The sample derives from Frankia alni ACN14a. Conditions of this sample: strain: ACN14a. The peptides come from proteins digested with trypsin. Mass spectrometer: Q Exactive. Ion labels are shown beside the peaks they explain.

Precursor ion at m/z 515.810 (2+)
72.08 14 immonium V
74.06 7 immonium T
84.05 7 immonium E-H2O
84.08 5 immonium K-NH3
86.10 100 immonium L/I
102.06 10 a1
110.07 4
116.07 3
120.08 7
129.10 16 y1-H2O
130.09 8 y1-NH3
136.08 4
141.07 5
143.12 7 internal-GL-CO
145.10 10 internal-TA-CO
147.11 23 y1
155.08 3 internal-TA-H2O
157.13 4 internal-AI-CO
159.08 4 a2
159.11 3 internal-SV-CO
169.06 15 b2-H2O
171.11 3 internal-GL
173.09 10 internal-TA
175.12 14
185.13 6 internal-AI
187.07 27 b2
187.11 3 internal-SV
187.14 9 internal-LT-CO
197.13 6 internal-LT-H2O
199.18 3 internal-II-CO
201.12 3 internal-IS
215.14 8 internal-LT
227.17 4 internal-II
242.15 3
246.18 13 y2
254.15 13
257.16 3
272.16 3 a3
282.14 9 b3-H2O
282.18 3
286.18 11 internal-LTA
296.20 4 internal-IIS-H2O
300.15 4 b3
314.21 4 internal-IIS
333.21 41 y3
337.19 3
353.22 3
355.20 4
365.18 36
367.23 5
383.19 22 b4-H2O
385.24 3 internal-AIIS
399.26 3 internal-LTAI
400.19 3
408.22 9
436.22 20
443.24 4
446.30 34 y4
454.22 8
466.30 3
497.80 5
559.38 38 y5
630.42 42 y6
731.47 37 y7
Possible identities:
#1 EGLTAIISVK | high, 99%
Intensity explained: 78%
Cleavages seen: 8 of 9
Protein match: DNA gyrase subunit B (gyrB, Q0RUP2)